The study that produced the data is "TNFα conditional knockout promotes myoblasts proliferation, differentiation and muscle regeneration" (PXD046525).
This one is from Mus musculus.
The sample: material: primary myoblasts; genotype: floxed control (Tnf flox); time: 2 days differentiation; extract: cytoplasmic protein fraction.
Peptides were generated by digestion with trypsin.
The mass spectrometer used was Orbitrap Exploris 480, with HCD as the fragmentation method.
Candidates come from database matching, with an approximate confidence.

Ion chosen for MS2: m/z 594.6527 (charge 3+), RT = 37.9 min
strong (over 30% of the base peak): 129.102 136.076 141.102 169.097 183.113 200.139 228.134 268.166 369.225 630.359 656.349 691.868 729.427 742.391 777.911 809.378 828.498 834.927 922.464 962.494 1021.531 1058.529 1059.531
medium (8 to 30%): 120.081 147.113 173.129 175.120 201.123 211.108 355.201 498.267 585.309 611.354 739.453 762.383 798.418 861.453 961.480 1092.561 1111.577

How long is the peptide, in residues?
Length: 16 residues.

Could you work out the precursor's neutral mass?
The expression (m/z − 1.00728) × 3 evaluates to 1780.936 Da.

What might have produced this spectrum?
LNATASLEQDKIEPPR [high]

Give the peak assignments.
175.120: y1, 369.225: y3, 498.267: y4, 611.354: y5, 739.453: y6, 1111.577: y9, 656.349: y11++, 691.868: y12++, 742.391: y13++, 777.911: y14++, 834.927: y15++, 228.134: b2, 211.108: b2-NH3, 200.139: a2
Another precursor seems to contribute: PAVLGFEGSANK, 2+, precursor 595.32. Ions: 147.113: y1, 169.097: b2, 268.166: b3, 809.378: y8, 922.464: y9, 1021.531: y10